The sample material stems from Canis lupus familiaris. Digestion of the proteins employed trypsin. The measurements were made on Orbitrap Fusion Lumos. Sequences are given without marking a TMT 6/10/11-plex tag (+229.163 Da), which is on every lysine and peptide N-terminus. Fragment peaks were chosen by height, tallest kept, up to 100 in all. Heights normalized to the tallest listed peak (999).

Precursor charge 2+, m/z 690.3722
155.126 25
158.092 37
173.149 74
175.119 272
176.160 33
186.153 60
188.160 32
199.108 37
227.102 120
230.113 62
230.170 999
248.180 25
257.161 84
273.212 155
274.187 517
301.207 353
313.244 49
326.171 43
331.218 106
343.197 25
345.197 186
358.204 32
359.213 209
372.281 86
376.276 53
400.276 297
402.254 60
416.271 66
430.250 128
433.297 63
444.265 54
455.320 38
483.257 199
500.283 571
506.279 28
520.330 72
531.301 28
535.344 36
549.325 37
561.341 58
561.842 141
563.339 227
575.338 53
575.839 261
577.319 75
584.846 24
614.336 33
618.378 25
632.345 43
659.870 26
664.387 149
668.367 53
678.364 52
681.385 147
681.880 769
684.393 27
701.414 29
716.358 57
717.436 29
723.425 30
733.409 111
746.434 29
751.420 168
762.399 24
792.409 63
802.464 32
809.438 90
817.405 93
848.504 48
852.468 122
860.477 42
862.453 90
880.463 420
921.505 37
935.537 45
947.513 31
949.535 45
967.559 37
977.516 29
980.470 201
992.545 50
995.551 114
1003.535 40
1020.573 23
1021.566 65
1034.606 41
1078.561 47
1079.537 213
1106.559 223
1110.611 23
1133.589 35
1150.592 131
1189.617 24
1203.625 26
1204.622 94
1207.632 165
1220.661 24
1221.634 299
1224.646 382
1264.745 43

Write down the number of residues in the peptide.
A total of 10 residues.

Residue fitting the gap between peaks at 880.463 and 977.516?
Gap: 97.053 | Match: proline (P) | Residue mass: 97.053

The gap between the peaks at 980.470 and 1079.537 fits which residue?
The observed gap, 99.067, agrees with the residue mass of valine (V), 99.068.

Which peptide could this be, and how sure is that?
AVYTSEPEVR
Estimated probability: 0.99

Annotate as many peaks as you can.
y(1)-NH3: 158.092
y(1): 175.119
whole tag: 230.170
y(2)-NH3: 257.161
a(1): 273.212
y(2): 274.187
b(1): 301.207
internal-PEV: 326.171
a(2): 372.281
b(2): 400.276
y(4)-NH3: 483.257
y(4): 500.283
a(3): 535.344
b(3): 563.339
b(4): 664.387
y(6): 716.358
a(5): 723.425
b(5)-H2O: 733.409
b(5): 751.420
y(7): 817.405
a(6): 852.468
b(6)-H2O: 862.453
b(6): 880.463
b(7): 977.516
y(8): 980.470
a(8): 1078.561
y(9): 1079.537
b(8): 1106.559

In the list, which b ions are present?
b1, b2, b3, b4, b5, b6, b7 and b8.

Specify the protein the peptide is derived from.
Junctional adhesion molecule A (F11R, A0A8I3Q8L7), residues 128 to 137.

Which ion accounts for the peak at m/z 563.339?
m/z 563.339: b(3), the first 3 residues (AVY), charge 1+.